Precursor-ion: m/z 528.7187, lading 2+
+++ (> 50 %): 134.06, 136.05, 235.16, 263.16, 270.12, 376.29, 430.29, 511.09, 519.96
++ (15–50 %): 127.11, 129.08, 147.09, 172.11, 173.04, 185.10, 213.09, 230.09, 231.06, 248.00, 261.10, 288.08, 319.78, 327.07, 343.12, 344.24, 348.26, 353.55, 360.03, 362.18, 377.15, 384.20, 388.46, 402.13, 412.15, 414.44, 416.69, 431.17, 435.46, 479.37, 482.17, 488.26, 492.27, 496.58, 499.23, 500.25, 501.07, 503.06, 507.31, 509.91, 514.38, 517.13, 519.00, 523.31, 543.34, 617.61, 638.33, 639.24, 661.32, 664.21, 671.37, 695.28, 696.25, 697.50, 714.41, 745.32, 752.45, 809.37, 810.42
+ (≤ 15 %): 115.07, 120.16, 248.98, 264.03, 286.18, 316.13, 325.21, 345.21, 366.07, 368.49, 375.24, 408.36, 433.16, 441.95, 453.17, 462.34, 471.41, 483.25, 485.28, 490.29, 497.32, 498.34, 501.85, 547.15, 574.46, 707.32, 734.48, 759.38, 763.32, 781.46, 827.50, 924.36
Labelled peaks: {"134.06": "y1 +D", "248.00": "y2 +N", "362.18": "y4 +GG", "263.16": "b2 +YV", "376.29": "b3 +I", "523.31": "b4 +M(+15.99)", "638.33": "b5 +D", "695.28": "b6 +G", "752.45": "b7 +G", "809.37": "b8 +G", "235.16": "a2", "348.26": "a3", "519.96": "prec-H2O++"}
Candidate sequences:
- YVIM(+15.99)DGGGND (prob. 0.99)
Elemental formula: C43H65N11O18S | Calculated mass: 1055.4230 Da | Backbone bonds with an ion: 8 of 9 | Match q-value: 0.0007 | Precursor neutral mass: 1055.423 Da | Specificity: one end was not made by the enzyme | Stretches of unproven order: Y1-V2

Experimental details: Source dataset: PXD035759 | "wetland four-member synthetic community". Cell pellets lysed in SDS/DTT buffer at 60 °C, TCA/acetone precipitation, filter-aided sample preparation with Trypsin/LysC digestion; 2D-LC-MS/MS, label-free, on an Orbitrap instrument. Digestion enzyme: trypsin. Mass spectrometer: LTQ Orbitrap Elite. Fragmentation method: HCD. Expect fragment mass errors of up to 0.5 m/z.